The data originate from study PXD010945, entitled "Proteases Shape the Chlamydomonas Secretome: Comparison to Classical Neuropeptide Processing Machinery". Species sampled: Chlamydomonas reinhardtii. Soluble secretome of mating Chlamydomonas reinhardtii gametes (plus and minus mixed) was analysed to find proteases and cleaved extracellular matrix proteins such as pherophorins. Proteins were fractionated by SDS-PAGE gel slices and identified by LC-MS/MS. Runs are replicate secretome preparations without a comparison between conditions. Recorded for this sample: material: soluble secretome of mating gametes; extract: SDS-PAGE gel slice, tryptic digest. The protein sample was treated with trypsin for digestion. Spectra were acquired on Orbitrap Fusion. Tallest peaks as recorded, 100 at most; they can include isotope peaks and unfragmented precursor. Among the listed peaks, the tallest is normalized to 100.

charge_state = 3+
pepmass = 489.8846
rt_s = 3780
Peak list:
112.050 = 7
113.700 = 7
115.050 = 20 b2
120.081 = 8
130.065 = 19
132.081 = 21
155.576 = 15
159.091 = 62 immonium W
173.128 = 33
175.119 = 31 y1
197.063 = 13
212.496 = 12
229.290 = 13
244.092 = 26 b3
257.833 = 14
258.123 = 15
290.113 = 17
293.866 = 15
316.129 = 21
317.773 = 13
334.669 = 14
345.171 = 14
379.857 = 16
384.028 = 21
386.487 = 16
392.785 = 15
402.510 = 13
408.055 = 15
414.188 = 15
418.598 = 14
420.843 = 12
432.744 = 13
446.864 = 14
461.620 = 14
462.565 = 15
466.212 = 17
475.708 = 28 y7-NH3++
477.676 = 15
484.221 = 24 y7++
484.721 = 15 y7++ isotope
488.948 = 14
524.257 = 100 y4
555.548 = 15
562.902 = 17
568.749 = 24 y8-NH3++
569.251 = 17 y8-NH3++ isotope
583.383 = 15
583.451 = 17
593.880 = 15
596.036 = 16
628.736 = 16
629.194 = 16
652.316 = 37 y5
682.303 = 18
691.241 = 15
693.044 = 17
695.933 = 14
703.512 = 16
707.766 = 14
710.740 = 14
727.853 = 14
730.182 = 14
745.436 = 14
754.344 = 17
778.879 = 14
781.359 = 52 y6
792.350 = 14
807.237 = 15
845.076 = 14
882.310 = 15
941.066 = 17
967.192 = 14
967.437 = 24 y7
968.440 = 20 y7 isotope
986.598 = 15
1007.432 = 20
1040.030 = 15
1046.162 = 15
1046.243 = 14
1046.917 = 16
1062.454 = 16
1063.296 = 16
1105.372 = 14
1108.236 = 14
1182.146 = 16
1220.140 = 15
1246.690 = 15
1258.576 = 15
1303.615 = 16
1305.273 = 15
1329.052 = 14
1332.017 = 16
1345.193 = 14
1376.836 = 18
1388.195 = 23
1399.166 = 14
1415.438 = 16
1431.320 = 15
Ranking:
* GGEAWWEQPHDR (99%)
Modifications: none
Calculated mass: 1466.6327 Da
Mass error: -0.5 ppm
Explained intensity: 27%
Cleavages seen: 7 of 11
Species: Chlamydomonas reinhardtii
Precursor neutral mass: 1466.632 Da